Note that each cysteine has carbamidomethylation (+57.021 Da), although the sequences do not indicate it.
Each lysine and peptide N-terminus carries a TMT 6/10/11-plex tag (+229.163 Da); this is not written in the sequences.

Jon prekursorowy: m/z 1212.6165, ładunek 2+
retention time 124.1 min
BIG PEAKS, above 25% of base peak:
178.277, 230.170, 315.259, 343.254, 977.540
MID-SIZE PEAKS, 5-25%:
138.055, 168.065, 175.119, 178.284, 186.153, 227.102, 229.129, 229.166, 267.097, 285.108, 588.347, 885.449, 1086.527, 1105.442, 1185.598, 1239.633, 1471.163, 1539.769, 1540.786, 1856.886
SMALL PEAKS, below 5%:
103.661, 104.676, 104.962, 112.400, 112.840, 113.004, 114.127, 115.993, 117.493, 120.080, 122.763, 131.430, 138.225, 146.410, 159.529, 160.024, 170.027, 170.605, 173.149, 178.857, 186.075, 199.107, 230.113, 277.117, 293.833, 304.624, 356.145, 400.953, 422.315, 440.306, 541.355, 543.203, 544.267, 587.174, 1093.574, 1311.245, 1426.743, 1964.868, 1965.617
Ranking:
1. LPESGGDNSVFDIFELTGAAR (confidence 0.90)
Mods: only the fixed ones
Elemental formula: C104[13C]4H167N26[15N]O36
Cleavages seen: 8 of 20
Neutral mass: 2423.218 Da
Residues whose order the peaks leave open: E3-D7, N8-S9, F11-D12, I13-E15, L16-A20
Fragment annotation: immonium F = 120.080, y1 = 175.119, y2-17 = 229.129, internal TGA = 230.113, intact tag = 230.170, a1 = 315.259, b1 = 343.254, b2 = 440.306, a3 = 541.355, internal PESGGD = 543.203, y6 = 588.347, b7 = 885.449, y9 = 977.540, b9 = 1086.527, b10 = 1185.598, y11 = 1239.633, y14 = 1539.769

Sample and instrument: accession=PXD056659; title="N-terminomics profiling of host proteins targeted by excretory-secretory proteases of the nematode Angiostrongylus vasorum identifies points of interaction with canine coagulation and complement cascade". Species in the dataset: Canis lupus familiaris and Angiostrongylus vasorum. Sample conditions: material: serum; health: healthy; tmt channels: Angiostrongylus vasorum ESP-treated and PBS control, 5 dogs each; extract: post-polymer N-terminal peptides (TAILS). Proteolysis was carried out with trypsin. Mass spectrometer Orbitrap Fusion Lumos, fragmentation HCD.